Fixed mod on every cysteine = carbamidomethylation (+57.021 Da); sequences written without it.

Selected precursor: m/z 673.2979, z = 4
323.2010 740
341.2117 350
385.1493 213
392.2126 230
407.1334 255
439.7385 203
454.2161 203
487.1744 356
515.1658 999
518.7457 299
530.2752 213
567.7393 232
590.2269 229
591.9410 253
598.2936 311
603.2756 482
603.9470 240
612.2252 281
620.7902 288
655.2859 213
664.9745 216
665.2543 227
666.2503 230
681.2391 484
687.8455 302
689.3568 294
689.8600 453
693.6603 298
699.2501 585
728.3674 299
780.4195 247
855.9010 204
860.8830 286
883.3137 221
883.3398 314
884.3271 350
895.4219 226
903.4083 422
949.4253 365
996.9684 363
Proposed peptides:
1. CPPCPSPSPSSCPPKPCAKPCPPK, probability 0.90
Modifications: only the fixed ones
Theoretical neutral mass: 2689.1943 Da
Precursor error: -11.8 ppm
Cleavages seen: 7 of 23
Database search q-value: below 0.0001
Observed mass: 2689.162 Da
Order not shown by the fragments: C1-C4, P7-S8, S10-K19, P20-C21, P22-K24
Peak labels:
341.21  y3
487.17  a4
515.17  b4
598.29  y5
603.28  y16+++
612.23  b5
681.24  b6-H2O
693.66  y19+++
699.25  b6
780.42  y7-NH3
855.90  y15++
883.34  b8
895.42  y16-H2O++

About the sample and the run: The sample: organism: Macaca fascicularis; material: sperm. The protease used was trypsin. The mass spectrometer used for acquisition was timsTOF Pro.